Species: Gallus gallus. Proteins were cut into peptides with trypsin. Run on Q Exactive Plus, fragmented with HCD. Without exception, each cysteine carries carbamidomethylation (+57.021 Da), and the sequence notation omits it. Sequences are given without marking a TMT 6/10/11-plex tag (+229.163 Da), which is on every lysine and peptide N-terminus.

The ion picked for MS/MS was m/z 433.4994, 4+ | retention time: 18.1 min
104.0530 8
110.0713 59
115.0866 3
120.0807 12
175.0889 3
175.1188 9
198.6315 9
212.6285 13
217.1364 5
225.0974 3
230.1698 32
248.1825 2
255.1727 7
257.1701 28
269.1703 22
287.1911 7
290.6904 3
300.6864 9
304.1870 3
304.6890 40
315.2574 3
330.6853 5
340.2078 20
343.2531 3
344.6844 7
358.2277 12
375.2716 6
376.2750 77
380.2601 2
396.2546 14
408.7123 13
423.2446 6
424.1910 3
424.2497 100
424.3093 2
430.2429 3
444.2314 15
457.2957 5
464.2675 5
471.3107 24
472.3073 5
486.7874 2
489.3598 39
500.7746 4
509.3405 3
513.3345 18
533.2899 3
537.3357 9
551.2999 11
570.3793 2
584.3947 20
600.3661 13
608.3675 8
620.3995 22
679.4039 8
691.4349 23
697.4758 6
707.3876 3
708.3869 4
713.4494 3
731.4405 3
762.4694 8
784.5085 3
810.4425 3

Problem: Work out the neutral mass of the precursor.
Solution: Applying (m/z − 1.00728) × 4 yields 1729.968 Da.

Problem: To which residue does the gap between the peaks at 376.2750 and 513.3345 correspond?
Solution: Here the gap is 137.0595, a match for histidine (H) with its residue mass of 137.0589.

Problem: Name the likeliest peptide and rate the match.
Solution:
* SFSHAGALFAHK [0.99]

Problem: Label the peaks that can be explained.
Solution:
  376.28 y1
  513.33 y2
  257.17 y2^2
  731.44 y4
  486.79 y7^2
  423.24 y10^3
  464.27 b2
  551.30 b3
  344.68 b4^2
  408.71 b6^2
  444.23 b7^2
  500.77 b8^2
  533.29 b3-H2O
  110.07 imm(H)
  120.08 imm(F)
  230.17 tag ion
Looks chimeric with: GHIAAMLK (3+), giving b2 424.25, y2 489.36, b3 537.34, b4 608.37, y3 620.40, b5 679.40, y4 691.43, y5 762.47, b6 810.44